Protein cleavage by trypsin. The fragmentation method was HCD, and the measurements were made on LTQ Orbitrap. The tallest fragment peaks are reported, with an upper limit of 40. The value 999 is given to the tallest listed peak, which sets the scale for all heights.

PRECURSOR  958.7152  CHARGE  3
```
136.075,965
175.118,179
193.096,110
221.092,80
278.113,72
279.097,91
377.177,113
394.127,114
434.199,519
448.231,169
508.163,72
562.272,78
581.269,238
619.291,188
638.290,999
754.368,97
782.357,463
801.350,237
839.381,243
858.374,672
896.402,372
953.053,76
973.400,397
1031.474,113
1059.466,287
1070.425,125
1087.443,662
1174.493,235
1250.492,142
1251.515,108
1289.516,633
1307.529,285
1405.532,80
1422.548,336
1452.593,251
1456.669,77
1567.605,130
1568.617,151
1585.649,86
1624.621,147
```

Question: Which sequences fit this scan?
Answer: RGAYGGGYGGYDDYN(deam)GYNDGYGFGSDR
ID confidence: 0.99

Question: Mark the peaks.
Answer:
* 136.075 = imm. Y
* 175.118 = y(1)
* 193.096 = internal YG-CO
* 221.092 = internal YG
* 278.113 = internal YN
* 279.097 = internal YD
* 377.177 = y(3)
* 394.127 = internal YDD
* 434.199 = y(4)
* 448.231 = b(4)
* 562.272 = b(6)
* 581.269 = y(5)
* 619.291 = b(7)
* 638.290 = y(6)
* 782.357 = b(8)
* 801.350 = y(7)
* 839.381 = b(9)
* 858.374 = y(8)
* 896.402 = b(10)
* 973.400 = y(9)
* 1031.474 = a(11)
* 1059.466 = b(11)
* 1070.425 = y(10)-NH3
* 1087.443 = y(10)
* 1174.493 = b(12)
* 1250.492 = y(11)
* 1289.516 = b(13)
* 1307.529 = y(12)
* 1405.532 = y(13)-NH3
* 1422.548 = y(13)
* 1452.593 = b(14)
* 1567.605 = b(15)
* 1568.617 = b(15) isotope
* 1624.621 = b(16)

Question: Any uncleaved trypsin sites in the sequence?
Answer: 1; cleavage was missed after R1.